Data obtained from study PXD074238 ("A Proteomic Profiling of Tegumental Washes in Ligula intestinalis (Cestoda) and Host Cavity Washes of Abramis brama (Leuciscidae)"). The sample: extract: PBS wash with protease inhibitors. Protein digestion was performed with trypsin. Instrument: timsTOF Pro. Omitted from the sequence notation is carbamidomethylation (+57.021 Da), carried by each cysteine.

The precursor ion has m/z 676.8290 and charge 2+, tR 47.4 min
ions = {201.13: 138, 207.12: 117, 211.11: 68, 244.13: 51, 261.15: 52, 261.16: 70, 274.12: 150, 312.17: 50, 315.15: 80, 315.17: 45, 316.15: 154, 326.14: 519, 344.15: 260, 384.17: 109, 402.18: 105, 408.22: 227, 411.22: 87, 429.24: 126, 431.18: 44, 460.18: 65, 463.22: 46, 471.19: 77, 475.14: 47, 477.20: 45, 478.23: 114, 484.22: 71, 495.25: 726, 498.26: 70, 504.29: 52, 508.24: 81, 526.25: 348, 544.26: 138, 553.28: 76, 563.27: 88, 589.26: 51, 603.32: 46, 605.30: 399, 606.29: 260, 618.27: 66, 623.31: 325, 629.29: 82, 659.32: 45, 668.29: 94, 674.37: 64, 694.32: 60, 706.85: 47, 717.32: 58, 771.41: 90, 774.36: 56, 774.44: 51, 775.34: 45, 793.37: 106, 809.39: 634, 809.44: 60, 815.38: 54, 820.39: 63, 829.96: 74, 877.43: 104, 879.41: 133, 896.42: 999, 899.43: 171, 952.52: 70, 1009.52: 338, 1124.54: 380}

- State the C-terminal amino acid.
  The residue is lysine (K).

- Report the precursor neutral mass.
  1351.643 Da, from (m/z − 1.00728) × 2.

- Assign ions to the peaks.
  m/z 211.11: b2-H2O+
m/z 244.13: y2-NH3+
m/z 261.16: y2+
m/z 274.12: SW internal
m/z 315.15: WQ internal
m/z 316.15: a3+
m/z 326.14: b3-H2O+
m/z 344.15: b3+
m/z 384.17: SWQ-H2O internal
m/z 402.18: SWQ internal
m/z 408.22: y3+
m/z 478.23: y4-NH3+
m/z 495.25: y4+
m/z 526.25: b5-H2O+
m/z 544.26: b5+
m/z 605.30: y5-H2O+
m/z 606.29: y5-NH3+
m/z 623.31: y5+
m/z 809.39: y6+
m/z 879.41: y7-NH3+
m/z 896.42: y7+
m/z 1009.52: y8+
m/z 1124.54: y9+

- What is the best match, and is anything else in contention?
  #1 EVDLSWQSFNK	firm, 99%

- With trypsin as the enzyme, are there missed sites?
  It has none.

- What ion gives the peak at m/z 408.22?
  The ion observed at m/z 408.22 is y3+. It represents the last 3 residues (FNK), charge 1+.

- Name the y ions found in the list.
  y2, y3, y4, y5, y6, y7, y8 and y9.